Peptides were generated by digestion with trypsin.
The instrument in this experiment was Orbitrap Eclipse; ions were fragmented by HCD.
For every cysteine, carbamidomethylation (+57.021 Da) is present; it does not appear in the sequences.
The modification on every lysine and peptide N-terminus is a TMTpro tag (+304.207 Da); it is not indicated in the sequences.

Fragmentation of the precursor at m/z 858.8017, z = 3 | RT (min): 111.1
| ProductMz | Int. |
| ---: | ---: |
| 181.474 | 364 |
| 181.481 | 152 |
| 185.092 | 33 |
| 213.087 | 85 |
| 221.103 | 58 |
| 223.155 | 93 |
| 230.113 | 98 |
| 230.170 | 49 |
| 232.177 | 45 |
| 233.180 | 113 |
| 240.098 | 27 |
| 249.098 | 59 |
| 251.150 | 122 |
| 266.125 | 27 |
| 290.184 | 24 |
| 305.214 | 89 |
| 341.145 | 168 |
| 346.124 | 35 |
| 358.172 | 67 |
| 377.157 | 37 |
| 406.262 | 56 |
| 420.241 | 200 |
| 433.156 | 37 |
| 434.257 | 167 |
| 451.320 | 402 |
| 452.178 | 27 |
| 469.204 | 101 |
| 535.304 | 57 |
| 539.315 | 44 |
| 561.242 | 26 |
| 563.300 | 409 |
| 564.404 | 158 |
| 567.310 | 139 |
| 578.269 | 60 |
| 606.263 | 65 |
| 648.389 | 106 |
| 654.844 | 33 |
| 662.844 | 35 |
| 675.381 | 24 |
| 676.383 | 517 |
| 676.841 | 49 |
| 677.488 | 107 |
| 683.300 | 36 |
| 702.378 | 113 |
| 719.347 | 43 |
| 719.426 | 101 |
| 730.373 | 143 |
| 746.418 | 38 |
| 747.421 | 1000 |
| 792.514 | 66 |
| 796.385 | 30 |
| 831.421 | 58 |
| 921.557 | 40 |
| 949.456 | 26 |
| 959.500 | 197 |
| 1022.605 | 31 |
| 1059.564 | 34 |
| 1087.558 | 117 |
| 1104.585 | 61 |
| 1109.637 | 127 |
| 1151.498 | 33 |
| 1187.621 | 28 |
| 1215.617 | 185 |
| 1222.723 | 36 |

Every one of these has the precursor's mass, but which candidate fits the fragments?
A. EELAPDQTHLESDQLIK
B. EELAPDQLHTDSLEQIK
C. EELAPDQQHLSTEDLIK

It is C, EELAPDQQHLSTEDLIK. The b and y ion matches total 10 for A, 8 for B and 17 for C.

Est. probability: 99%
Peaks accounted for: 185.092 is internal PD-CO, 213.087 is internal PD, 223.155 is internal HL-CO, 251.150 is internal HL, 266.125 is internal QH, 305.214 is tag ion, 341.145 is internal PDQ, 346.124 is internal TED, 406.262 is a1+, 433.156 is internal STED, 434.257 is b1+, 451.320 is y1+, 469.204 is internal PDQQ, 535.304 is a2+, 563.300 is b2+, 564.404 is y2+, 606.263 is internal PDQQH, 648.389 is a3+, 676.383 is b3+, 676.841 is b9++, 677.488 is y3+, 719.347 is internal PDQQHL, 719.426 is a4+, 747.421 is b4+, 792.514 is y4+, 921.557 is y5+, 949.456 is b14++, 959.500 is b6+, 1022.605 is y6+, 1059.564 is a7+, 1087.558 is b7+, 1109.637 is y7+, 1187.621 is a8+, 1215.617 is b8+, 1222.723 is y8+